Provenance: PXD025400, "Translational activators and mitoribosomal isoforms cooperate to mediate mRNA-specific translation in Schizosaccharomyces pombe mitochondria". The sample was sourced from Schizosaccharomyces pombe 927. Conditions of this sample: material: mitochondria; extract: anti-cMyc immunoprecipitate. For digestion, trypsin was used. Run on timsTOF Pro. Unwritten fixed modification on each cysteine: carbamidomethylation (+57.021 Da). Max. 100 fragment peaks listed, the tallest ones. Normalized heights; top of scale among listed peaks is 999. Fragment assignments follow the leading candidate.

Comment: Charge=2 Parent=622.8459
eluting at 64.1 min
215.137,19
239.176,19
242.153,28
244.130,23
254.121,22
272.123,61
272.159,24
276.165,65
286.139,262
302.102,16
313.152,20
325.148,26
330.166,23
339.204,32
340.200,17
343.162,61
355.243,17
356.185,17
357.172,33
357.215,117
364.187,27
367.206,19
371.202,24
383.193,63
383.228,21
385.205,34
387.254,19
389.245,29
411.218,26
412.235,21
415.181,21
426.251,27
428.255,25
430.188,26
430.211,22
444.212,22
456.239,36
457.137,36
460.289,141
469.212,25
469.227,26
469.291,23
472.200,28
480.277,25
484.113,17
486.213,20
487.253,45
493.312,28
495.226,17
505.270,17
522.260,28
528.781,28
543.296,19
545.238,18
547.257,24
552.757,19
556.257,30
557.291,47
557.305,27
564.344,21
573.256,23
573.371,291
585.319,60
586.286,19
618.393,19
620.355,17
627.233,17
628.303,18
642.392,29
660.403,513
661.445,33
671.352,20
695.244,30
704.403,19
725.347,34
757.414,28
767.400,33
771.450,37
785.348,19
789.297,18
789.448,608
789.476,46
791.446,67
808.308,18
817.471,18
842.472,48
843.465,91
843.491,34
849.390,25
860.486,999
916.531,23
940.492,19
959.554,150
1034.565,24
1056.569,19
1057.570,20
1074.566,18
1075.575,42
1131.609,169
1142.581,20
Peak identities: internal IT 215.137; internal GDV 272.123; internal SIA 272.159; y2 276.165; b3 286.139; internal ESI 330.166; internal GDVA 343.162; a4 357.215; b4 385.205; y3 389.245; internal DVAE 415.181; b5 456.239; y4 460.289; y9(2+) 480.277; y10-18(2+) 528.781; y11-18(2+) 557.305; y5 573.371; y6-18 642.392; y6 660.403; b8-18 767.400; y7-18 771.450; y7 789.448; y8-18 842.472; y8-17 843.465; y8 860.486; y9 959.554; y10-18 1056.569; y10-17 1057.570; y10 1074.566; y11 1131.609
Best match: LGDVAESIAITR (0.99)
Modified residues: none
Molecular formula: C53H93N15O19
Calculated monoisotopic mass: 1243.6772 Da
Share of listed intensity explained: 69%
Backbone bonds with an ion: 10 of 11
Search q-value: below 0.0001
Source protein: Putative 3-oxoacyl-[acyl-carrier-protein] synthase, mitochondrial (SPBC887.13c, O94297)
Protein's organism: Schizosaccharomyces pombe
Residues the ladder does not order: T11-R12